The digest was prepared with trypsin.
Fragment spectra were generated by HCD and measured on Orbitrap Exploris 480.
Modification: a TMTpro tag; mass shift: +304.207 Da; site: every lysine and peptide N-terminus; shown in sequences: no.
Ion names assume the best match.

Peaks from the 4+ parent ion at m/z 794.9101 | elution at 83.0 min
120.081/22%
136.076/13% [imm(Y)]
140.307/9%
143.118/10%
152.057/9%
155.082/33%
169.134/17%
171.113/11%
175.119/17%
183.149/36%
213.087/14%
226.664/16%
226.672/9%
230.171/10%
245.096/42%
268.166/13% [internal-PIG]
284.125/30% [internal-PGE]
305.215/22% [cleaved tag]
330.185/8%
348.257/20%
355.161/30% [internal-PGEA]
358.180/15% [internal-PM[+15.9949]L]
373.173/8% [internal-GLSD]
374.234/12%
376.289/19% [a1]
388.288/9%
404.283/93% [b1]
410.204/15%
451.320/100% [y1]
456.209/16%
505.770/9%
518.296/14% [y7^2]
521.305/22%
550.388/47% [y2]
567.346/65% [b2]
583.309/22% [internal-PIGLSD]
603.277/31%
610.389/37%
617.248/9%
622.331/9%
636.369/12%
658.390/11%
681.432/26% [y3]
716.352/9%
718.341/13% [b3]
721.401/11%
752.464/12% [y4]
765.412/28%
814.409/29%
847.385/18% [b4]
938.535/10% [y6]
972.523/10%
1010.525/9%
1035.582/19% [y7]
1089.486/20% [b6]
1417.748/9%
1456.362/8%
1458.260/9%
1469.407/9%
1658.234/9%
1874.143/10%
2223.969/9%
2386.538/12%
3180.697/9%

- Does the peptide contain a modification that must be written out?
  Yes. Modification list: trioxidation on C3 and oxidation on M8.

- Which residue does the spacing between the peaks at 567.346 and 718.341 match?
  The interval measures 150.995 and matches cysteine (C) with trioxidation, residue mass 150.994.

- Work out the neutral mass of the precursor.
  With 1.00728 as the proton mass, (m/z − 1.00728) × 4 = 3175.611 Da.

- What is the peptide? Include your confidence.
  VYC[+47.9847]ENQPM[+15.9949]LPIGLSDIPGEAMVK
Reliability: high, 90%

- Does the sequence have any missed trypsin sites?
  None.

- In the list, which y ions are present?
  y1, y2, y3, y4, y6 and y7.

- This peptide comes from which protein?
  Casein kinase II subunit beta (CSNK2B, P67870), residues 112 to 134.

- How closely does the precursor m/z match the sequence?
  Theoretical m/z = 794.9098, thus error = +0.4 ppm.